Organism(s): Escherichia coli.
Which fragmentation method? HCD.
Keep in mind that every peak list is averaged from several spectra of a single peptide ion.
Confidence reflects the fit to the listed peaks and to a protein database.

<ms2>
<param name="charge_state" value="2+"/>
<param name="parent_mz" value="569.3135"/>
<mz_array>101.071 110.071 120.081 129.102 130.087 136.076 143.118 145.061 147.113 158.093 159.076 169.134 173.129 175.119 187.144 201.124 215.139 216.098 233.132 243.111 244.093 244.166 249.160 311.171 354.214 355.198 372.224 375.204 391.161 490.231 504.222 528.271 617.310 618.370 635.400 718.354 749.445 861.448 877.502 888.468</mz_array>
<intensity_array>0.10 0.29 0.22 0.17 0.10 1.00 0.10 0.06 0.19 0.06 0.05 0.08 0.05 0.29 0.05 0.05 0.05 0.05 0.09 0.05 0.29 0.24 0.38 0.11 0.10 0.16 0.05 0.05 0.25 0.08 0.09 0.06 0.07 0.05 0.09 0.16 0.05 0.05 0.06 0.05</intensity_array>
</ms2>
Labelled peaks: y1 +R at 175.119; y5 at 635.400; y6 +N at 749.445; y7 +Q at 877.502; y1-17 at 158.093; y5-17 at 618.370; b2-18 at 243.111; a2 at 233.132; imm Q at 101.071; imm H at 110.071
Likeliest peptide: M(ox)LQNPIHLR (0.99)
Formula: C49H84N16O13S; Calculated monoisotopic mass: 1136.6124 Da; Backbone bonds with an ion: 4 of 8; Protein: Uncharacterized protein YjaG (yjaG, P32680); Position in protein: 1-9; Organism: Escherichia coli